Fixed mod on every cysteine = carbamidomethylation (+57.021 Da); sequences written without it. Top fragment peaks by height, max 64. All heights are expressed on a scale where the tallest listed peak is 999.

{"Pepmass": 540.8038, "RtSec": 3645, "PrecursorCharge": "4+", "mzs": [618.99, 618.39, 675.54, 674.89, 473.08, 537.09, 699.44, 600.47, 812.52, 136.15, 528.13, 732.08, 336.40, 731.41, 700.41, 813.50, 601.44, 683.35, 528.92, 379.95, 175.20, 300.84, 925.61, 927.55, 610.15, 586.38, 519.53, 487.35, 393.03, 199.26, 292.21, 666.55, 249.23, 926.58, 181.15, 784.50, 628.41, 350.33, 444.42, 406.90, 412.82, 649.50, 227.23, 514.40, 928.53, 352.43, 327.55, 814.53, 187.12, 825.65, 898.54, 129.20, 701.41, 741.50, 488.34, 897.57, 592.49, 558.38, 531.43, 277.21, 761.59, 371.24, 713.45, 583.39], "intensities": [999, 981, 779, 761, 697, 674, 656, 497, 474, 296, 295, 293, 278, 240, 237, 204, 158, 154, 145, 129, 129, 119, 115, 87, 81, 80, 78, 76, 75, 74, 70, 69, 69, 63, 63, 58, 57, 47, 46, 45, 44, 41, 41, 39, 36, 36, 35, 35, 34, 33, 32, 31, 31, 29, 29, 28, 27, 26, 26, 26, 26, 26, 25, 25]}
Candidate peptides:
1. ITRNDVIIYQGEINSLRR (0.99)
Mods: none; Calculated mass: 2159.1811 Da; Mass error: +2.3 ppm; Observed mass: 2159.186 Da
Ion assignments: 136.15 [immonium Y], 175.20 [y1+], 187.12 [a2+], 300.84 [b5++], 350.33 [b6++], 371.24 [b3+], 379.95 [y6++], 473.08 [y8++], 514.40 [y4-NH3+], 531.43 [y4+], 537.09 [y9++], 583.39 [b5-NH3+], 618.39 [y10++], 674.89 [y11++], 683.35 [y17+++], 699.44 [b6+], 700.41 [b6+ 13C], 731.41 [y12++], 741.50 [y6-NH3+], 784.50 [a7+], 812.52 [b7+], 813.50 [b7+ 13C], 897.57 [a8+], 925.61 [b8+], 927.55 [y8-NH3+], 928.53 [y8-NH3+ 13C]

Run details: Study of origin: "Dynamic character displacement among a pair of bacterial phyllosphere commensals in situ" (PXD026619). Species in the dataset: Rhizobium sp. Leaf68 and Sphingomonas sp. Leaf257. The digest was prepared with trypsin. Note that the data were acquired on Orbitrap Fusion with HCD fragmentation. Fragment masses are of low resolution, good to about 0.5 m/z.